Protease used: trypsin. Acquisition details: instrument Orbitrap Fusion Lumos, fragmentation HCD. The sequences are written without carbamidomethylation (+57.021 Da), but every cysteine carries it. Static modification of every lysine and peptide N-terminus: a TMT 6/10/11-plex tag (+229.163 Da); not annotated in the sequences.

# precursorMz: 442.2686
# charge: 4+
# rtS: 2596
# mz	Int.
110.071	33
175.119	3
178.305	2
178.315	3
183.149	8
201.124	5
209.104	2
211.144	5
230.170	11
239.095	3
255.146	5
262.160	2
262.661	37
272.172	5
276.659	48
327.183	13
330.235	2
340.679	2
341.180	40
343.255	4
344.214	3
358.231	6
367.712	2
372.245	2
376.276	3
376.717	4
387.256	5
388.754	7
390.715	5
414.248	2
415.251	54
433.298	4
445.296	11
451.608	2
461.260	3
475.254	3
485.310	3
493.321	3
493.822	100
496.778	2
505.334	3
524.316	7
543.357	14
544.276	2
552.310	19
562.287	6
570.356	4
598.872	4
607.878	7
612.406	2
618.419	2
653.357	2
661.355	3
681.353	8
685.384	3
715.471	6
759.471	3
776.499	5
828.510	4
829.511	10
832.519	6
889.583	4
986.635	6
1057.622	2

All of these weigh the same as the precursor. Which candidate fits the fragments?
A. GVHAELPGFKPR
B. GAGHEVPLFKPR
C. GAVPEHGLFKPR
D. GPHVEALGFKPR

Chosen: B (GAGHEVPLFKPR). The b and y ion matches total 6 for A, 17 for B, 7 for C and 4 for D.

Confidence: very high
Fragment annotation:
y6++ 493.822
b3+ 415.251
b4++ 276.659
b5++ 341.180
imm. H 110.071
b4+ 552.310
y7++ 543.357
tag ion 230.170
y5++ 445.296
int PL-CO 183.149
b5+ 681.353
y4++ 388.754
y8++ 607.878
a4+ 524.316
y6+ 986.635
int PLFK 715.471
b2+ 358.231
int PL 211.144
y2+ 272.172
y4+ 776.499
a3+ 387.256
y2-NH3+ 255.146
b6++ 390.715
y5+ 889.583
y8-H2O++ 598.872
y6-NH3++ 485.310
y1+ 175.119
y4-NH3+ 759.471
int FK 505.334
a2+ 330.235
a5+ 653.357
int LFK 618.419
y3-NH3+ 612.406